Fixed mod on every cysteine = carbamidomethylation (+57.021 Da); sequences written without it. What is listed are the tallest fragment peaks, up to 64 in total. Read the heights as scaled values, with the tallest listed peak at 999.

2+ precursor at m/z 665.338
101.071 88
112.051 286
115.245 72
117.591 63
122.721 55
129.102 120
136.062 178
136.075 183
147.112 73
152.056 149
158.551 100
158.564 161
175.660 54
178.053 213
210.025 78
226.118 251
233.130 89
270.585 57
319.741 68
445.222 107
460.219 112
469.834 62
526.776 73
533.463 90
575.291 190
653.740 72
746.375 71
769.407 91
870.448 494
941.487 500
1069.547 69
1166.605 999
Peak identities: 1166.605 = y11 | 941.487 = y9 | 870.448 = y8 | 226.118 = PQ internal | 575.291 = y11-17^2 | 136.075 = immonium Y | 129.102 = y1-18 | 460.219 = b4 | 769.407 = y7 | 233.130 = a2 | 101.071 = immonium Q | 147.112 = y1 | 1069.547 = y10
Possible identities:
1. YPQATFTSTSVK (0.99)
Mods: none
Elemental formula: C60H92N14O20
Monoisotopic mass: 1328.6612 Da
Species: Escherichia coli
Measured neutral mass: 1328.661 Da
Stretches of unproven order: F6-V11

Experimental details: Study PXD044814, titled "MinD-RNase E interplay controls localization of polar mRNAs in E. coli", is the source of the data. Taxonomy: Escherichia coli. Sample conditions: strain: chi1488 (minicell-producing); material: minicells (cell poles); extract: anti-GFP pull-down of MS2-GFP-bound RNA, on-bead tryptic digest. The peptides come from proteins digested with trypsin. MS used: Q Exactive Plus. The peak lists were processed by MaxQuant, which moves fragments of known charge to their 1+ m/z.